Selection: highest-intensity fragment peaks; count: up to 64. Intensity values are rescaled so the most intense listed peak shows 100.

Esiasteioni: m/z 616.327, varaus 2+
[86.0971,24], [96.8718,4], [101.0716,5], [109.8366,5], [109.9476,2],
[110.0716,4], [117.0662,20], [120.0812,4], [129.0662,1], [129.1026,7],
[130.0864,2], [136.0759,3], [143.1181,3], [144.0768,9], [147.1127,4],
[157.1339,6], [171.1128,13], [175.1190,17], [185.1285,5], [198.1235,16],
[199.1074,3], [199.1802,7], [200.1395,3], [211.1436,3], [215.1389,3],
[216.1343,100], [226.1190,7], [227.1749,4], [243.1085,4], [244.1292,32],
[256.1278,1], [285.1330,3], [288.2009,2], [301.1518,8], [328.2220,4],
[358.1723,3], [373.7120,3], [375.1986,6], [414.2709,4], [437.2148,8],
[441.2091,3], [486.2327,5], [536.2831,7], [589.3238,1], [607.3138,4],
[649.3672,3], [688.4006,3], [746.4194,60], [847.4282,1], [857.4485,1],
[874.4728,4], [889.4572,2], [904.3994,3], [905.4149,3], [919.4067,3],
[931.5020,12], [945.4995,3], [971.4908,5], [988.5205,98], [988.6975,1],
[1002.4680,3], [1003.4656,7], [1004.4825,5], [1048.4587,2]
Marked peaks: y1 +R = 175.1190 | y3 +FD = 437.2148 | y4 +V = 536.2831 | y5 +I = 649.3672 | y6 +P = 746.4194 | y6^2+ = 373.7120 | y7 +Q = 874.4728 | y8 +G = 931.5020 | y9 +G = 988.5205 | b2 +[Carbamidomethyl]-SV = 244.1292 | b3 +G = 301.1518 | b4 +G = 358.1723 | b5 +Q = 486.2327 | y7-NH3 = 857.4485 | y9-NH3 = 971.4908 | b2-H2O = 226.1190 | a1 = 117.0662 | a2 = 216.1343 | prec-H2O^2+ = 607.3138 | int PI = 211.1436 | int GGQ = 243.1085 | immonium L/I = 86.0971 | immonium Q = 101.0716 | immonium F = 120.0812
Candidates:
  [Carbamidomethyl]-SVGGQPIVFDR [fair]
Precursor neutral mass: 1230.639 Da

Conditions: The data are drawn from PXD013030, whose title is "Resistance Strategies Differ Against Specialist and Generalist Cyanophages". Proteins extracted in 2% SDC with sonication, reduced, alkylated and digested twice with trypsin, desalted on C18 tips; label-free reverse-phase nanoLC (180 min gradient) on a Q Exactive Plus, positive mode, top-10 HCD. Recorded for this sample: organism: Synechococcus; treatment: cyanophage infection. The protein sample was treated with trypsin for digestion. Acquired with HCD fragmentation.